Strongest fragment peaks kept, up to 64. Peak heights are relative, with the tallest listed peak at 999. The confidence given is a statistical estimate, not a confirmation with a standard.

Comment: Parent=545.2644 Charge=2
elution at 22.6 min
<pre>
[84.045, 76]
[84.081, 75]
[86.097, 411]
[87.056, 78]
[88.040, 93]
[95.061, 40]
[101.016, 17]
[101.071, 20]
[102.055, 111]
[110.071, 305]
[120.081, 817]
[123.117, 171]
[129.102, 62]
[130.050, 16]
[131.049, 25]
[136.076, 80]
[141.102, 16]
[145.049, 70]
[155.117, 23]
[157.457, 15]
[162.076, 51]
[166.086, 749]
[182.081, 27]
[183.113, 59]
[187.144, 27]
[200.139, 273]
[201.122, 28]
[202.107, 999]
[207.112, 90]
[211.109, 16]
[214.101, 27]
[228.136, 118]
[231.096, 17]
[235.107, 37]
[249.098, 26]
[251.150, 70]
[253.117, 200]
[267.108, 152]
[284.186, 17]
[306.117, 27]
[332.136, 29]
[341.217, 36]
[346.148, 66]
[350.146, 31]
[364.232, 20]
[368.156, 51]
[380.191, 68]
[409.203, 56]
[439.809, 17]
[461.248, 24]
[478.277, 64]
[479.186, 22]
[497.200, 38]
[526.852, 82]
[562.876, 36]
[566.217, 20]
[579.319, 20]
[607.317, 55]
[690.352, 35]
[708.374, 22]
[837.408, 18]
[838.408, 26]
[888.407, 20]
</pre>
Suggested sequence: NLIHETESF
Est. probability: 99%
PTMs: none; Calculated mass: 1088.5138 Da; Precursor error: +0.4 ppm; Protein: Intermediate filament family orphan 2 (IFFO2, Q5TF58); Species: Homo sapiens
Interpreted peaks:
84.045	E-H2O immonium
86.097	L/I immonium
87.056	a1
102.055	E immonium
110.071	H immonium
120.081	F immonium
166.086	y1
200.139	a2
211.109	b2-NH3
228.136	b2
231.096	ET internal
235.107	y2-H2O
249.098	HE-H2O internal
251.150	IH internal
253.117	y2
267.108	HE internal
341.217	b3
350.146	HET-H2O internal
364.232	LIH internal
368.156	HET internal
380.191	IHE internal
461.248	b4-NH3
478.277	b4
497.200	HETE internal
607.317	b5
690.352	b6-H2O
708.374	b6
837.408	b7

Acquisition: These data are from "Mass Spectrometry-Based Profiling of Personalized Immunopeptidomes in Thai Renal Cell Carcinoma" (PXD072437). Sample origin: Homo sapiens. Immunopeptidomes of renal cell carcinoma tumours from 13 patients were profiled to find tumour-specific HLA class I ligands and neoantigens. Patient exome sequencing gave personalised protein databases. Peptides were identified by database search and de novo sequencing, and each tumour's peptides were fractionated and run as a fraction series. Keep in mind that nobody digested this sample with a protease before measuring it. Spectra from Q Exactive HF.